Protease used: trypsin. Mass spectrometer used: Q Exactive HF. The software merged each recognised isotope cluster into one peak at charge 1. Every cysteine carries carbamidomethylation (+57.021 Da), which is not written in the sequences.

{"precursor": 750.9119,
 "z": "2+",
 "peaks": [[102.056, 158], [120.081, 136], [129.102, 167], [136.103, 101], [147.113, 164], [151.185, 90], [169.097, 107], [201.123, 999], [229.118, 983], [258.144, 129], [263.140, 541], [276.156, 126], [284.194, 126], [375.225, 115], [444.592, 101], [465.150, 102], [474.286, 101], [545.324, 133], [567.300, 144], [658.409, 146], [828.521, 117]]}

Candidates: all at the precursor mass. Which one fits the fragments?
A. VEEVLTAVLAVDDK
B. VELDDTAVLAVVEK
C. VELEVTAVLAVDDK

B
The matched b and y ions number 2 for A, 8 for B and 2 for C.

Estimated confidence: secure, 99%
Peak assignments: 147.113 (y1+) | 276.156 (y2+) | 375.225 (y3+) | 474.286 (y4+) | 545.324 (y5+) | 658.409 (y6+) | 828.521 (y8+) | 229.118 (b2+) | 129.102 (y1-H2O+) | 258.144 (y2-H2O+) | 201.123 (a2+) | 102.056 (immonium E)